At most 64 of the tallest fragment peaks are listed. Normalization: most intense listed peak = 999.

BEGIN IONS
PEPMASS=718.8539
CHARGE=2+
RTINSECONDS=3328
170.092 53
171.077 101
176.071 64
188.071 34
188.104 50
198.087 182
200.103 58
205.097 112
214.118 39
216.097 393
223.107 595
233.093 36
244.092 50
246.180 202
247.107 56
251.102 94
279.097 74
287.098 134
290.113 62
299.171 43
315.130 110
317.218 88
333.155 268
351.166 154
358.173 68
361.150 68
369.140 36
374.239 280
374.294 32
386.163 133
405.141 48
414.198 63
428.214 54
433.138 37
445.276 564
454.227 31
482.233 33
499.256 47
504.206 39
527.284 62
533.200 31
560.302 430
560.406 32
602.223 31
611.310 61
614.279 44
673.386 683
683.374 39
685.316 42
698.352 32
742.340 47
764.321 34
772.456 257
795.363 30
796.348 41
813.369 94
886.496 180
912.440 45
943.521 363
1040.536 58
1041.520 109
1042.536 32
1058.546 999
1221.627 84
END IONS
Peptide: AGSYN(+0.98)GNVLDAGAVK
Match confidence: 0.99
Modifications: deamidation on N5
Formula: C61H97N17O23
Theoretical neutral mass: 1435.6943 Da
Share of listed intensity explained: 76%
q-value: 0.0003
Observed mass: 1435.693 Da
Fragment ions: 246.180 = y2, 317.218 = y3, 374.239 = y4, 445.276 = y5, 560.302 = y6, 673.386 = y7, 772.456 = y8, 886.496 = y9, 943.521 = y10, 1058.546 = y11, 611.310 = y12^2+, 216.097 = b3, 764.321 = b8, 1040.536 = y11-H2O, 1041.520 = y11-NH3, 198.087 = b3-H2O, 361.150 = b4-H2O, 533.200 = b6-H2O, 188.104 = a3, 200.103 = internal AGA, 214.118 = internal NV, 223.107 = internal SY-CO, 233.093 = internal SY-H2O, 244.092 = internal DAG, 251.102 = internal SY, 279.097 = internal YN(+0.98), 287.098 = internal N(+0.98)GN, 299.171 = internal AGAV, 315.130 = internal DAGA, 386.163 = internal N(+0.98)GNV

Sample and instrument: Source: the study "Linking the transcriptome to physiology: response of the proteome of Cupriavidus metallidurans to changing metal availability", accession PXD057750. organism=Cupriavidus metallidurans CH34. Recorded for this sample: medium: Tris-buffered mineral salt medium with sodium gluconate. The proteins underwent trypsin digestion. Fragmentation by HCD; spectra measured on Orbitrap Exploris 480.